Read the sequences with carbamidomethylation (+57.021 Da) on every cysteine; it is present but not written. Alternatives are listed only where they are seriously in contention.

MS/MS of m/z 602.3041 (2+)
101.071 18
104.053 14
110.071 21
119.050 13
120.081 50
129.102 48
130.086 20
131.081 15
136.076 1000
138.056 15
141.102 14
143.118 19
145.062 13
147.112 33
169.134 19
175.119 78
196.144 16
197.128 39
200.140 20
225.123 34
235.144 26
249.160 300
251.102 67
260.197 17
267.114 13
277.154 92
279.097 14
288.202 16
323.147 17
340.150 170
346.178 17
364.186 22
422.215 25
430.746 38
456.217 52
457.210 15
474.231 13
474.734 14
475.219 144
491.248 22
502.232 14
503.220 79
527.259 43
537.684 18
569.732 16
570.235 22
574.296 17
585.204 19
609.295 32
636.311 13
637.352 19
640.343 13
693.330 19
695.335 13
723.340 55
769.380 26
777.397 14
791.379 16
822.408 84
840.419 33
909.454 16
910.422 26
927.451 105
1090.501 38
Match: IYSAEIAHNVS [high, 99%]
Monoisotopic mass: 1202.5932 Da; Mass error: +0.4 ppm; Cleavages seen: 7 of 10; Protein match: Ribosomal protein L32e (AXG93_4875s1540, A0A176WNJ9); Position in protein: 92-102; Taxon: Marchantia polymorpha; Measured neutral mass: 1202.594 Da; Termini: one end was not made by the enzyme; Residues whose order the peaks leave open: H8-S11
Peak annotations: 136.076 imm(Y); 249.160 a(2)+; 927.451 y(9)+; 277.154 b(2)+; 822.408 y(8)-H2O+; 251.102 int. YS; 456.217 y(4)+; 527.259 y(5)+; 1090.501 y(10)+; 840.419 y(8)+; 910.422 y(9)-NH3+; 769.380 y(7)+; 422.215 int. AHNV; 491.248 b(9)-H2O++; 364.186 b(3)+; 110.071 imm(H); 323.147 int. AHN; 346.178 b(3)-H2O+; 640.343 y(6)+

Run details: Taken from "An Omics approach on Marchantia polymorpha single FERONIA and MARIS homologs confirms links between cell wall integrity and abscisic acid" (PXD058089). Taxon: Marchantia polymorpha. The study compares Marchantia polymorpha knock-down mutants of the FERONIA homolog (Mpfer-1) and the MARIS homolog (Mpmri-1) with wild-type Tak-1 and Tak-2 by transcriptomics and proteomics. It asks how these cell wall integrity components regulate defense and abscisic acid responses. The sample: run type: fraction series; material: thallus with rhizoids; pooled conditions: Tak-1, Tak-2, Mpfer-1, Mpmri-1; extract: strong cation exchange fractionation; fraction: SCX fraction 6. enzyme=trypsin. Recorded with HCD fragmentation (instrument: Q Exactive Plus).